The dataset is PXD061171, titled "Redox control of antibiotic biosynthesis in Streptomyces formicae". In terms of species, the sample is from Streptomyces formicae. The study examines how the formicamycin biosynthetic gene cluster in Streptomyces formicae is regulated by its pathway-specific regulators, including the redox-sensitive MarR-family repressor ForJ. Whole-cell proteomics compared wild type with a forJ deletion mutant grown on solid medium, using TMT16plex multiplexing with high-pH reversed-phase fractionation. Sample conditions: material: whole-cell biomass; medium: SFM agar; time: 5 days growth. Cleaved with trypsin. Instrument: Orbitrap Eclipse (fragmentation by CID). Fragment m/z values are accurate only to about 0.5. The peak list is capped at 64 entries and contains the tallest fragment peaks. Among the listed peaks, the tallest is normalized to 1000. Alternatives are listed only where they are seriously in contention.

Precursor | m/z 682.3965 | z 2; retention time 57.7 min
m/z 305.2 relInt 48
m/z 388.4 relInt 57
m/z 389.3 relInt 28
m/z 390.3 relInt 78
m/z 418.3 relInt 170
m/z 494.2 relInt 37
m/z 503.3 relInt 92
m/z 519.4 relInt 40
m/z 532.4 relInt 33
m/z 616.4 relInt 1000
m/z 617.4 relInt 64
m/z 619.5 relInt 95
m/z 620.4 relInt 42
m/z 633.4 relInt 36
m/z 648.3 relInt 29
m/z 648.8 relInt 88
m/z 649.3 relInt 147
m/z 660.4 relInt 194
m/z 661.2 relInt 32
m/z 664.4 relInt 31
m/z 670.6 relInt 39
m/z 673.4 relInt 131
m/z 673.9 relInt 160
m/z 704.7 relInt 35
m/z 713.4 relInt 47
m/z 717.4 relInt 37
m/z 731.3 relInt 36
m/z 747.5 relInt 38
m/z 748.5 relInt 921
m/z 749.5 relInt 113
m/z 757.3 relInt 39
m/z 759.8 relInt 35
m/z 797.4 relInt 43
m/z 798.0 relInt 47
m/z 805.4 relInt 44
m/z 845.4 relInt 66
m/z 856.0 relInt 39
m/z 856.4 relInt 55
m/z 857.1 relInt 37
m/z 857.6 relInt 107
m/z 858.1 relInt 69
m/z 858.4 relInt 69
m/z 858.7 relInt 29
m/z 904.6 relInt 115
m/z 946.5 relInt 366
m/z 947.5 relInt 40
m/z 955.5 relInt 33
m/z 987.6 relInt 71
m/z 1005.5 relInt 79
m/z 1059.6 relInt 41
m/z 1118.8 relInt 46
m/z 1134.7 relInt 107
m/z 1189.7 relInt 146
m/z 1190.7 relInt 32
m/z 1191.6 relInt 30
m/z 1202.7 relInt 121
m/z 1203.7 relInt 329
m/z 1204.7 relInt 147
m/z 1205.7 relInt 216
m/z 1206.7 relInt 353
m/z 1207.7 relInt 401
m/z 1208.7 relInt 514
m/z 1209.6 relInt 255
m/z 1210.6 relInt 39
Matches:
1) (+304.21)-ITNDGVTIAR [0.99]
Calculated monoisotopic mass: 1362.7792 Da
Error: -0.5 ppm
Backbone bonds with an ion: 9 of 9
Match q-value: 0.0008
Measured neutral mass: 1362.778 Da
Peptide ends: one end was not made by the enzyme
Explained peaks:
| m/z | ion |
|---|---|
| 390.3 | a1 |
| 418.3 | b1 |
| 519.4 | b2 |
| 616.4 | y6 |
| 617.4 | y6 13C |
| 633.4 | b3 |
| 673.4 | parent-H2O^2+ |
| 713.4 | y7-H2O |
| 748.5 | b4 |
| 749.5 | b4 13C |
| 805.4 | b5 |
| 845.4 | y8 |
| 904.6 | b6 |
| 946.5 | y9 |
| 947.5 | y9 13C |
| 987.6 | b7-H2O |
| 1005.5 | b7 |
| 1118.8 | b8 |
| 1189.7 | b9 |
| 1190.7 | b9 13C |